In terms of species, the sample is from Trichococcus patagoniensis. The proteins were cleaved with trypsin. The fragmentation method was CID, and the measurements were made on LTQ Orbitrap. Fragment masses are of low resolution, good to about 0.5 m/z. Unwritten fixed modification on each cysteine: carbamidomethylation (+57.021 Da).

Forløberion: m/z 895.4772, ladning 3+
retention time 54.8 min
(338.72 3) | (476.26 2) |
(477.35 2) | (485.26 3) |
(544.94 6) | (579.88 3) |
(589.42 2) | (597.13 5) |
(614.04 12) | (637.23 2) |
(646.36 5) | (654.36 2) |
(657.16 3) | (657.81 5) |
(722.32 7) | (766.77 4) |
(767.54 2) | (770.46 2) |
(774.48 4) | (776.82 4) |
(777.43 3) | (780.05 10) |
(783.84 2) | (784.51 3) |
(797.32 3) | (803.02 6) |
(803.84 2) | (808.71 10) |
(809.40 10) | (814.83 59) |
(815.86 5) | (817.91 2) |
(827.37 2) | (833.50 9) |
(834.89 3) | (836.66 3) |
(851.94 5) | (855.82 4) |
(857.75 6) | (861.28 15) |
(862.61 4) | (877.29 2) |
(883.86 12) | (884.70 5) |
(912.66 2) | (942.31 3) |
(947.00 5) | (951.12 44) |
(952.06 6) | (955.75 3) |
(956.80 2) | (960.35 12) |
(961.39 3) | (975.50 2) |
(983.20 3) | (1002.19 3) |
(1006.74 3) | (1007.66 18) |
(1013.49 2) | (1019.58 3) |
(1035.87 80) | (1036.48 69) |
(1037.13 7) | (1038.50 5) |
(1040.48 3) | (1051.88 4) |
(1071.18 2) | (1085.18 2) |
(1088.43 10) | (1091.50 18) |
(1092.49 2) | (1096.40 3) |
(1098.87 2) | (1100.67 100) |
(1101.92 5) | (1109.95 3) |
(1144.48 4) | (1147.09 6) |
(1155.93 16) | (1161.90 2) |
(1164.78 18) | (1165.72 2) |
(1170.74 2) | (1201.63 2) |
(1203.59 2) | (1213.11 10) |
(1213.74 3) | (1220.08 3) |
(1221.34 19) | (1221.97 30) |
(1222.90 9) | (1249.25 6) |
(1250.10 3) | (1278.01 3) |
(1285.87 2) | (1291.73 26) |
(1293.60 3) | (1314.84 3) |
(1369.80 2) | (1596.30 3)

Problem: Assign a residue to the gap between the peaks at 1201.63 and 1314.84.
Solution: With a residue mass of 113.08, leucine or isoleucine (L/I) matches the gap of 113.21.

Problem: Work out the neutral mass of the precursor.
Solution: 2683.410 Da = 3 × (m/z − 1.00728).

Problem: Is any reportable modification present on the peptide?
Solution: Nope.

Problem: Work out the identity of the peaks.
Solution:
- y4, 476.26
- y6 +GL, 646.36
- y8 +SQ, 861.28
- y9 +V, 960.35
- y10 +K, 1088.43
- y11 +L, 1201.63
- y12 +I, 1314.84
- y12²⁺, 657.81
- y13²⁺ +E, 722.32
- y14²⁺ +D, 780.05
- y17²⁺ +DNI, 951.12
- y18²⁺ +L, 1007.66
- y19²⁺ +G, 1035.87
- y20²⁺ +E, 1100.67
- y21²⁺ +Q, 1164.78
- y22²⁺ +N, 1221.97
- y22³⁺, 814.83
- b4, 485.26
- b5 +E, 614.04
- b22²⁺, 1220.08
- y20-H2O²⁺, 1091.50
- y22-H2O³⁺, 808.71
- b5-NH3, 597.13
- y21-NH3²⁺ or y21-H2O²⁺, 1155.93
- y22-NH3²⁺ or y22-H2O²⁺, 1213.11
- y9+i, 961.39

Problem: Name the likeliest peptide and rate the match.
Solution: IENQEGLDNIDEILKVSQGLMVAR, 99%

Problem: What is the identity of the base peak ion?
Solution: m/z 1100.67 is labelled y20²⁺, which refers to the last 20 residues (EGLDNIDEILKVSQGLMVAR), charge 2+.

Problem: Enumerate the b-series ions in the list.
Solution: b4, b5 and b22.